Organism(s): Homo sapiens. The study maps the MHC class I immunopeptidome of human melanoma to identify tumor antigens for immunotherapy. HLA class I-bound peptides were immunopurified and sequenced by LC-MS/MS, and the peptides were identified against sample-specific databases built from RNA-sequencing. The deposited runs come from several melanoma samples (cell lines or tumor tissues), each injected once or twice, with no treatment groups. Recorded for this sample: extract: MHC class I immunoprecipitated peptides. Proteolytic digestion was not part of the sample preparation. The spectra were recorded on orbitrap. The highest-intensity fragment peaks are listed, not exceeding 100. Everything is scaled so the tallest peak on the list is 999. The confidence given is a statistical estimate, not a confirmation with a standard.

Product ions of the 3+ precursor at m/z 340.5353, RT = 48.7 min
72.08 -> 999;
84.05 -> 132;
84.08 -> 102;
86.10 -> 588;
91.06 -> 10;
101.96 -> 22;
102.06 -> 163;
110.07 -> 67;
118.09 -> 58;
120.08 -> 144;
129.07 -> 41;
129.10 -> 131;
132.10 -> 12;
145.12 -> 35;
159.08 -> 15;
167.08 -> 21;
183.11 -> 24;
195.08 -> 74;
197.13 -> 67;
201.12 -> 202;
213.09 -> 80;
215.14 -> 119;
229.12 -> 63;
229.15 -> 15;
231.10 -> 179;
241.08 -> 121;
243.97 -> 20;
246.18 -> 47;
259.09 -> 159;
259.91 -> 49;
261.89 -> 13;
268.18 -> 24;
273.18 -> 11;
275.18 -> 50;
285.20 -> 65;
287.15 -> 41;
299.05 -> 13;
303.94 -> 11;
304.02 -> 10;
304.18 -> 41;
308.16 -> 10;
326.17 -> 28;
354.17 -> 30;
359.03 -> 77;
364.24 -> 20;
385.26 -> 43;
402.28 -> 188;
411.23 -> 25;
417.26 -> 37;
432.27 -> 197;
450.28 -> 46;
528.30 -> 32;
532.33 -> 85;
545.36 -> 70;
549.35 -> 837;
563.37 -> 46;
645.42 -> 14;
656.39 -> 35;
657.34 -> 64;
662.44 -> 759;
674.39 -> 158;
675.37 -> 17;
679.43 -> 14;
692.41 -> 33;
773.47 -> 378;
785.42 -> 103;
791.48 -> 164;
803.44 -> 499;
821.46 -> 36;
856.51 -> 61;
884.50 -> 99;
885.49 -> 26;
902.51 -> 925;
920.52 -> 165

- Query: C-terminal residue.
  Valine [V].

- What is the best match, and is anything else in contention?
  VEEIFRKV
Reliability: almost certain

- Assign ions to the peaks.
  E-H2O immonium 84.05; K-NH3 immonium 84.08; L/I immonium 86.10; E immonium 102.06; y(1) 118.09; F immonium 120.08; a(2) 201.12; b(2) 229.12; y(2)-NH3 229.15; int EE-CO 231.10; int EE-H2O 241.08; y(2) 246.18; int EE 259.09; y(4)²⁺ 275.18; int RK 285.20; int FR 304.18; y(3)-NH3 385.26; y(3) 402.28; int IFR 417.26; int FRK 432.27; y(4)-NH3 532.33; int IFRK 545.36; y(4) 549.35; y(5)-NH3 645.42; y(5) 662.44; y(6)-H2O 773.47; y(6) 791.48; b(7)-H2O 884.50; b(7)-NH3 885.49; b(7) 902.51; y(7) 920.52

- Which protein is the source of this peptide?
  Caspase-1 (CASP1, P29466), residues 366 to 373.

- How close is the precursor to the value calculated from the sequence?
  The calculated m/z equals 340.5343; accordingly, the error equals +2.9 ppm.

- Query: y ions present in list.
  y1, y2, y3, y4, y5, y6 and y7.

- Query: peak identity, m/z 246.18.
  The identity of the m/z 246.18 peak is y(2): the last 2 residues (KV), charge 1+.